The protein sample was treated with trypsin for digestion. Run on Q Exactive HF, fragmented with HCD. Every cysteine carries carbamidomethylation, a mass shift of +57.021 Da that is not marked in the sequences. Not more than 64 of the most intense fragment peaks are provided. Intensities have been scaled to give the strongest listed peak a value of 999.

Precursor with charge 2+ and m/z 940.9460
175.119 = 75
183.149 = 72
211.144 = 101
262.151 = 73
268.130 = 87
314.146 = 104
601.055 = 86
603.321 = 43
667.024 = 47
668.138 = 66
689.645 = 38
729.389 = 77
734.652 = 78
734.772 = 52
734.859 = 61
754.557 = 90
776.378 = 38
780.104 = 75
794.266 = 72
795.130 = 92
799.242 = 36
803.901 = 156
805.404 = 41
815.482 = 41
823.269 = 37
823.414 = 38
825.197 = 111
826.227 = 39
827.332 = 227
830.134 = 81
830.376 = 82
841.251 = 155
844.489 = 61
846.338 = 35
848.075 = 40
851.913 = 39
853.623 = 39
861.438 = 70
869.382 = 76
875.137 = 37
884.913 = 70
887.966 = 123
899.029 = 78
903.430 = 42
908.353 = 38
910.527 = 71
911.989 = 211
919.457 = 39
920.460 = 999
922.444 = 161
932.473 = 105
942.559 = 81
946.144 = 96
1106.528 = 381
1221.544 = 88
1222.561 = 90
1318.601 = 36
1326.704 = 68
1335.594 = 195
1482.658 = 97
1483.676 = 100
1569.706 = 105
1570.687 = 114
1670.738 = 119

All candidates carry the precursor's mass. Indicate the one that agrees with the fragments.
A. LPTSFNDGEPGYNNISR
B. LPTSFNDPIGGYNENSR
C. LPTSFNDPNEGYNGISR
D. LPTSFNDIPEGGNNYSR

Select A (LPTSFNDGEPGYNNISR).

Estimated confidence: high, 99%
Assigned peaks:
y1	175.119
a2	183.149
b2	211.144
y2	262.151
y5	603.321
y7-H2O	805.404
y7	823.414
y8-NH3	903.430
y8	920.460
y10	1106.528
y11	1221.544
y12	1335.594
y13	1482.658
y14	1569.706
y15	1670.738